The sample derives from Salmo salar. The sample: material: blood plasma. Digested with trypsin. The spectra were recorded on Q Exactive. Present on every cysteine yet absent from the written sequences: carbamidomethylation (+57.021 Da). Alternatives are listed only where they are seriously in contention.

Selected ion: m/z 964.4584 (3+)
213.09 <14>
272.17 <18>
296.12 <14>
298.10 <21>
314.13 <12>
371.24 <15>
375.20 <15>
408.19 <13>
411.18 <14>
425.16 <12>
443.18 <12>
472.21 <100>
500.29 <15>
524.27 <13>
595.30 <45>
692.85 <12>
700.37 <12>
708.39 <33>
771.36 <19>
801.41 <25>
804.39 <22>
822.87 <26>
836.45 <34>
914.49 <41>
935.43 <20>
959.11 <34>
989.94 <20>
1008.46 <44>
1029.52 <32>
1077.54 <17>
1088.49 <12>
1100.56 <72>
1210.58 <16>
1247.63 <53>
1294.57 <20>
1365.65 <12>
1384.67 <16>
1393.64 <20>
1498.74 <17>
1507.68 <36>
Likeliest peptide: RAEN[+0.9840]GLESFTMGVNHFADLTAEEVPR (confident)
Modifications: deamidation on N4
Calculated monoisotopic mass: 2890.3556 Da
Precursor mass error: -0.8 ppm
Matched intensity: 59%
Backbone bonds with an ion: 14 of 25
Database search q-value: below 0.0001
Source protein: Cystein proteinase inhibitor protein salarin (salarin, Q70SU8)
Position in protein: 311-336
Protein's organism: Salmo salar
Order not shown by the fragments: R1-N4, G5-E7, S8-G12, A21-E22, P25-R26
Ion assignments: 472.21 = b4 | 1100.56 = y10 | 1247.63 = y11 | 914.49 = y8 | 1507.68 = b14 | 1029.52 = y9 | 822.87 = b15++ | 801.41 = y7 | 1393.64 = b13 | 1294.57 = b12 | 935.43 = y17-NH3++ | 771.36 = b7 | 272.17 = y2 | 1498.74 = y13 | 1210.58 = y22++ | 371.24 = y3 | 500.29 = y4 | 692.85 = y12++ | 700.37 = y6 | 1365.65 = a13 | 1088.49 = b10-H2O